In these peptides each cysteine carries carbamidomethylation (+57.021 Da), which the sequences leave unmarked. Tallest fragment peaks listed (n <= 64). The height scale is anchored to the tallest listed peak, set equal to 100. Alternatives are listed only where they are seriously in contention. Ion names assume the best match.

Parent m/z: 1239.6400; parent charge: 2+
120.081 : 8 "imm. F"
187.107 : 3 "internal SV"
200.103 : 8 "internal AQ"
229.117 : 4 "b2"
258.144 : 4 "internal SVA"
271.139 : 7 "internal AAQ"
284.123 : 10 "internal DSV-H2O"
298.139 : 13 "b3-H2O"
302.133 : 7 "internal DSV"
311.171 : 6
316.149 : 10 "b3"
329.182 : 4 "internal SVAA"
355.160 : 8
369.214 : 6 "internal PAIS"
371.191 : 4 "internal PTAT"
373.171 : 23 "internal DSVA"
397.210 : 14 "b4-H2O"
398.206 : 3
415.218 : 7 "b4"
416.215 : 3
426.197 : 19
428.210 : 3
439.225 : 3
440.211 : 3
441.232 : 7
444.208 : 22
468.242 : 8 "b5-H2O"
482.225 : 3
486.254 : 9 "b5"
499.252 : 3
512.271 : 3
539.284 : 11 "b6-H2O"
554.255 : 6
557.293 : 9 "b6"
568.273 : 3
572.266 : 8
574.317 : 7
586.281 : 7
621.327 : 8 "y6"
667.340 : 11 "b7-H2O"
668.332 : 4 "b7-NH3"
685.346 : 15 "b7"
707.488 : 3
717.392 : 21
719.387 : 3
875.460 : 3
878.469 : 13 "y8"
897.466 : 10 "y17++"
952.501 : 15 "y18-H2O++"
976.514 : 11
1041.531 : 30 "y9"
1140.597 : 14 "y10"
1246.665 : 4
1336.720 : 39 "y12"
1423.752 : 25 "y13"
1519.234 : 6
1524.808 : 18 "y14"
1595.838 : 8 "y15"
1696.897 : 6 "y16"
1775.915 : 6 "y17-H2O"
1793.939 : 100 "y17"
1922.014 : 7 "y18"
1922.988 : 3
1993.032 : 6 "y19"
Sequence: IDSVAAQPTATSPVVYTRPAISSF [secure, 99%]
PTMs: none
Molecular formula: C111H176N28O36
Share of listed intensity explained: 75%
Bond coverage: 15 of 23
From protein: Nuclear pore complex protein Nup153 (NUP153, P49790)
Position in protein: 622-645

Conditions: Sample source (organism): Homo sapiens. Acquired with HCD fragmentation.